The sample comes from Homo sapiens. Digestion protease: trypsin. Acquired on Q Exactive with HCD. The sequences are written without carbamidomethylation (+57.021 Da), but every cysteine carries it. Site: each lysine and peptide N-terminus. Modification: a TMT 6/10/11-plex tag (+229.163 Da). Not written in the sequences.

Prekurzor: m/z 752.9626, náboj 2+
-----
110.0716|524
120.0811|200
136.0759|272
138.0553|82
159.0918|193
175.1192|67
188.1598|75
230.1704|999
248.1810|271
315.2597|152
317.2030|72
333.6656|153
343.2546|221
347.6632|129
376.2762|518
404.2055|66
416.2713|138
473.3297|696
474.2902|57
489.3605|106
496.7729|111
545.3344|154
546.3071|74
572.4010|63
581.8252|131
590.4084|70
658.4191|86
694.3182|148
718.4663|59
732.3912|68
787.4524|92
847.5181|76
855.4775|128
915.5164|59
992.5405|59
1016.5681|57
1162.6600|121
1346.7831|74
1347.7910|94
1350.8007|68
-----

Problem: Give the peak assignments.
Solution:
m/z 376.2762: y1
m/z 489.3605: y2
m/z 590.4084: y3
m/z 718.4663: y4
m/z 847.5181: y5
m/z 1162.6600: y8
m/z 343.2546: b1
m/z 474.2902: b2
m/z 545.3344: b3
m/z 658.4191: b4
m/z 787.4524: b5
m/z 915.5164: b6
m/z 1016.5681: b7
m/z 572.4010: y3-H2O
m/z 315.2597: a1
m/z 230.1704: tag ion

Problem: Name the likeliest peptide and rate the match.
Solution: IMAIEQTIK
Confidence: 99%

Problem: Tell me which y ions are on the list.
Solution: y1, y2, y3, y4, y5 and y8.

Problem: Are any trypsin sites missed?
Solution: No missed sites.

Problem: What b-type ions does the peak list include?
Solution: b1, b2, b3, b4, b5, b6 and b7.

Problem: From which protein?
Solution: Complement C3 (C3, P01024), residues 1562 to 1570.